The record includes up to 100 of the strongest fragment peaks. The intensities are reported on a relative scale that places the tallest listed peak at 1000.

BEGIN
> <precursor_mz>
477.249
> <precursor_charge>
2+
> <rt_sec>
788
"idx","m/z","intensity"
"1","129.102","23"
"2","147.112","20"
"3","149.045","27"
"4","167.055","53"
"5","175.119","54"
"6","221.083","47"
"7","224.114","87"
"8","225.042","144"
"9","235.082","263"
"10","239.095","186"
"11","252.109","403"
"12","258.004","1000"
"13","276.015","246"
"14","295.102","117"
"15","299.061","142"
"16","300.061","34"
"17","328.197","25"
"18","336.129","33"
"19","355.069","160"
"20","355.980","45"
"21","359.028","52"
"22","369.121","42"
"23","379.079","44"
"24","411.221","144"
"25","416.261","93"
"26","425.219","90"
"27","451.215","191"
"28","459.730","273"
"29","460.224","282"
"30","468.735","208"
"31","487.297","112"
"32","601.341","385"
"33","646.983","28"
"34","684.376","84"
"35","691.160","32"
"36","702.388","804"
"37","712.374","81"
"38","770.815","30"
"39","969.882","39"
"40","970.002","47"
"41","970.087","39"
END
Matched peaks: [(175.119, "y(1) +R"), (416.261, "y(4) +AGI"), (487.297, "y(5) +A"), (601.341, "y(6) +N"), (702.388, "y(7) +T"), (252.109, "b(2) +NH"), (328.197, "y(3)-NH3"), (684.376, "y(7)-H2O"), (411.221, "y(8)-H2O(2+)"), (235.082, "b(2)-NH3"), (336.129, "b(3)-NH3"), (224.114, "a(2)"), (468.735, "parent-NH3(2+)")]
What it could be:
1. NHTNAAGIR [almost certain]
PTMs: none | Formula: C38H64N16O13 | Backbone bonds with an ion: 5 of 8 | Protein match: Pyruvate kinase (SS50377_16865, V6LRS9)

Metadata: Species: Spironucleus salmonicida. Experimental condition: extract: native anti-HA co-immunoprecipitation eluate. Cleavage enzyme: trypsin. The peptides were measured on Orbitrap Fusion Lumos.